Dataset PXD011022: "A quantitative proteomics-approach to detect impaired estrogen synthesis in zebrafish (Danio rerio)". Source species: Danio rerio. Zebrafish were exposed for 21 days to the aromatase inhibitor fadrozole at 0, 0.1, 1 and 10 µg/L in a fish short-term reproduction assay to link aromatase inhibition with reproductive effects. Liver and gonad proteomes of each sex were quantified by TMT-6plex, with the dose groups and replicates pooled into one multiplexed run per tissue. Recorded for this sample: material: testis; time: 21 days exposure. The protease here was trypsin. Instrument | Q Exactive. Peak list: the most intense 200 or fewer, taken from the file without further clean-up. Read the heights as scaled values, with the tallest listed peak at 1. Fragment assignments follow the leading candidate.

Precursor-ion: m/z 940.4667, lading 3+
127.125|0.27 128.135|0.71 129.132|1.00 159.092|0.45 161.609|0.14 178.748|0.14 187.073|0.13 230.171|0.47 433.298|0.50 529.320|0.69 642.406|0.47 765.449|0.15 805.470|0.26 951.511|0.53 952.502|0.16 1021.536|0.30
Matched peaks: 127.125 reporter ion, 128.135 reporter ion, 129.132 reporter ion, 159.092 imm(W), 187.073 int(AD), 230.171 cleaved tag, 433.298 y2+, 529.320 b3+, 642.406 b4+, 765.449 y5+, 805.470 b5+, 951.511 y7+, 1021.536 b7+
Proposed sequence: (+229.16)-LADLYTDASC(+57.02)LTWEGEGFQGK(+229.16)
Confidence: 0.90
Lower-ranked matches: none close
Mods: a TMT 6/10/11-plex tag on the N-terminus, carbamidomethylation on C10 and a TMT 6/10/11-plex tag on K21
Calculated mass: 2818.3889 Da
Mass error: -3.8 ppm
Intensity explained: 93%
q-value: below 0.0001
Stretches of unproven order: L1-D3, T6-D7, A8-E14, G15-E16, G17-Q19, G20-K21